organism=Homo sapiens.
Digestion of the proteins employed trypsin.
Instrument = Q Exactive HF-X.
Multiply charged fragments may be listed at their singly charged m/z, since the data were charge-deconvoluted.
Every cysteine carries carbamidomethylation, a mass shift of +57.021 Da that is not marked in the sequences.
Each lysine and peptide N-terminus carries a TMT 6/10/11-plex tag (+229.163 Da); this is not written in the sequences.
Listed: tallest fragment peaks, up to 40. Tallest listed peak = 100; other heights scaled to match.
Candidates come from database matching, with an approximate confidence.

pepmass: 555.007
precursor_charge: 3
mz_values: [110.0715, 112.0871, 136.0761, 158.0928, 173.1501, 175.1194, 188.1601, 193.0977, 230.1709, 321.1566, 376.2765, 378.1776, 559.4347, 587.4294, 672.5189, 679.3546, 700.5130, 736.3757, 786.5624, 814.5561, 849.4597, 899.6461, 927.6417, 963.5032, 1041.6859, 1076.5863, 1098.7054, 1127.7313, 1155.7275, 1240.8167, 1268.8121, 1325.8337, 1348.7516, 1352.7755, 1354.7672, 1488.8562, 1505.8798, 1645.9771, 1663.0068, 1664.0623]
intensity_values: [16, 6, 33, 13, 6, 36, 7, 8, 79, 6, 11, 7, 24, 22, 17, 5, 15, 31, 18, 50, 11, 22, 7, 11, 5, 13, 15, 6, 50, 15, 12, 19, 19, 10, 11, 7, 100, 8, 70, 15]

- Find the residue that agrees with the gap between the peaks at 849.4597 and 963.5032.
  The observed gap, 114.0435, agrees with the residue mass of asparagine (N), 114.0429.

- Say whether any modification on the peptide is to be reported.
  No.

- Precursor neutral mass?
  In daltons, 1661.999, from (m/z − 1.00728) × 3.

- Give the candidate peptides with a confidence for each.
  KLNIGGGGLGYR
Certainty: very high
Alternative assignments: -

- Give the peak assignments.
  230.17 whole tag
1663.01 p
1155.73 b8
814.56 b3
175.12 y1
136.08 Imm-Y
736.38 y8
559.43 a1
587.43 b1
899.65 a4
1325.83 b10
786.56 a3
672.52 a2
1240.82 a9
1098.71 b7
700.51 b2
158.09 y1-NH3
1076.59 y11
1268.81 b9
963.50 y10
849.46 y9
927.64 b4
378.18 y3-NH3
1127.73 a8
112.09 Imm-R-NH3
321.16 y2-NH3
679.35 y7
1041.69 b6

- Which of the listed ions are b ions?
  b1, b2, b3, b4, b6, b7, b8, b9 and b10.

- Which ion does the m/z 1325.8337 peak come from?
  Peak at m/z 1325.8337, assigned b10: the first 10 residues (KLNIGGGGLG), charge 1+.

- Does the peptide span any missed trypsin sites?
  1 left uncut: after K1.